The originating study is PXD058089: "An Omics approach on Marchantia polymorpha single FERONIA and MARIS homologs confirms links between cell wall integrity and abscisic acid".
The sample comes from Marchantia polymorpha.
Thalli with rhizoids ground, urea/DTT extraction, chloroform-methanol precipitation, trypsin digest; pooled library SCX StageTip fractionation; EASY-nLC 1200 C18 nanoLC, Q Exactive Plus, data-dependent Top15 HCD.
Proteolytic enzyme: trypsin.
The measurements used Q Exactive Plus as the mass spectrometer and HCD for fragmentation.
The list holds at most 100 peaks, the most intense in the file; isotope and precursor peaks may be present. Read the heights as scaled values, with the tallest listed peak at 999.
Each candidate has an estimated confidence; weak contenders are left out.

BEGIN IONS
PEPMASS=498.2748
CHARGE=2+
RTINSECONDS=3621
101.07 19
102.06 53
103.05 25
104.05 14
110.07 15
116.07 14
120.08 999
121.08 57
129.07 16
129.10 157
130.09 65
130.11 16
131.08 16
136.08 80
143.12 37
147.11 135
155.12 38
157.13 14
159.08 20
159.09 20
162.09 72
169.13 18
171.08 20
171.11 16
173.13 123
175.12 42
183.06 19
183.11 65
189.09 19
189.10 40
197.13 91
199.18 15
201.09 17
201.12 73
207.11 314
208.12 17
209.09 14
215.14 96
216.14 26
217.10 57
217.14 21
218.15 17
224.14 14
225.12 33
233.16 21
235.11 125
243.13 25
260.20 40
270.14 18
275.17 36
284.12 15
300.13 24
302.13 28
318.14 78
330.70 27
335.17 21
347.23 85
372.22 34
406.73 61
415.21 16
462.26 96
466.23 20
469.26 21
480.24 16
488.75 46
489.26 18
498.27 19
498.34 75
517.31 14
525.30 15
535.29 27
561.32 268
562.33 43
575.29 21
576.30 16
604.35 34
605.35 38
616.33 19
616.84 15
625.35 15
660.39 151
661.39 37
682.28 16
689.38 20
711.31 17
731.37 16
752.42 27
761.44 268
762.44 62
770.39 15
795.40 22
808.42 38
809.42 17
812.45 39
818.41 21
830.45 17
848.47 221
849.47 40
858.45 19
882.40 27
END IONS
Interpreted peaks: imm. F = 120.08, imm. F 13C = 121.08, y1-H2O = 129.10, y1-NH3 = 130.09, y1-H2O 13C = 130.11, y1 = 147.11, internal ST-H2O = 171.08, internal TV-CO = 173.13, internal TV-H2O = 183.11, internal ST = 189.09, internal TV = 201.12, a2 = 207.11, a2 13C = 208.12, b2-H2O = 217.10, b2 = 235.11, y2 = 260.20, internal VDS-H2O = 284.12, internal VDS = 302.13, b3-H2O = 318.14, y6++ = 330.70, y3 = 347.23, y7-H2O++ = 372.22, y4 = 462.26, precursor++ = 498.27, y5 = 561.32, y5 13C = 562.33, y6 = 660.39, y6 13C = 661.39, y7 = 761.44, y7 13C = 762.44, y8-H2O = 830.45, y8 = 848.47, y8 13C = 849.47
Putative IDs: {"FSTVVDSLK": "almost certain"}
Mass error: +1.5 ppm
Cleavages seen: 8 of 8
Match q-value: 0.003
Protein: Glycine cleavage system H protein (AXG93_1356s1060, A0A176WRY6)
Organism: Marchantia polymorpha
Observed mass: 994.535 Da
Peptide ends: one end was not made by the enzyme
Order taken from the database: none